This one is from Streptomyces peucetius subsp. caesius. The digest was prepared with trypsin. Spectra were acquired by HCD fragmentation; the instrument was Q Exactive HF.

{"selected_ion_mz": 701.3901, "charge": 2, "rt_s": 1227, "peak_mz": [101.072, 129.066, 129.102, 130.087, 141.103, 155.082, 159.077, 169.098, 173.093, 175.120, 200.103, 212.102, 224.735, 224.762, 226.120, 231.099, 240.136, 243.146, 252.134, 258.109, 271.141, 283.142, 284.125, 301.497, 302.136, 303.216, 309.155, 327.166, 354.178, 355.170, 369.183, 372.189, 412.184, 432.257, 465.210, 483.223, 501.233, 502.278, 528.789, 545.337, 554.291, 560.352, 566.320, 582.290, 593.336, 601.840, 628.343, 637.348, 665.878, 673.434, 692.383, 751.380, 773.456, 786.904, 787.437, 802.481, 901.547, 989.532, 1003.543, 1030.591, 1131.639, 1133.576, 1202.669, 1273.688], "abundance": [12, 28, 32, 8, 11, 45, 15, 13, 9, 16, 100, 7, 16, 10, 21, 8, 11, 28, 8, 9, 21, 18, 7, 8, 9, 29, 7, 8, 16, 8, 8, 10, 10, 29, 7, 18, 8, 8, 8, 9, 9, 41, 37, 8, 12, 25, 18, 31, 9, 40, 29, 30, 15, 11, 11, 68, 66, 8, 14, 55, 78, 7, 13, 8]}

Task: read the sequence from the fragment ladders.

Precursor record: m/z 701.3901 | charge 2+ | neutral mass 1400.766 Da.

For the y series, read from the C-terminus and start from water plus a proton (19.018):
y2 303.216: +284.198 = possibly K + R (order not shown)
y3 432.257: +129.041 = E
y4 560.352: +128.095 = K
y5 673.434: +113.082 = L/I
y6 802.481: +129.047 = E
y7 901.547: +99.066 = V
y8 1030.591: +129.044 = E
y9 1131.639: +101.048 = T
y10 1202.669: +71.030 = A
Last y ion to whole peptide (MH+): 199.10 = possibly A + Q (order not shown)

The b series goes from the N-terminus, and its starting value is a proton (1.007):
b? 129.066: +128.059 = possibly Q, or A + G (order not shown)
b? 200.103: +71.037 = A
b? 271.141: +71.038 = A
b? 372.189: +101.048 = T
b? 501.233: +129.044 = E

From these steps alone: [gap 128.059]AATEVELKE[gap 284.198]. Read L as L or I.

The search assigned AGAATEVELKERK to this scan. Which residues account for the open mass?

128.059 = AG (calculated 128.059)
284.198 = RK (calculated 284.196)
Calculated mass 1400.762 Da; observed 1400.766 Da.

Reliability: 99%
What each peak is: a2 101.07; b2 129.07; y1-H2O 129.10; y1-NH3 130.09; internal AT-H2O 155.08; internal AT 173.09; b3 200.10; internal TE 231.10; a4 243.15; b4 271.14; internal ATE-H2O 284.13; internal ATE 302.14; y2 303.22; b5-H2O 354.18; b5 372.19; y3 432.26; b6-H2O 483.22; b6 501.23; y4 560.35; y9++ 566.32; b7-H2O 582.29; y10-NH3++ 593.34; y10++ 601.84; b12++ 628.34; y12++ 665.88; y5 673.43; p-H2O++ 692.38; y6 802.48; y7 901.55; y8 1030.59; y9 1131.64; y10 1202.67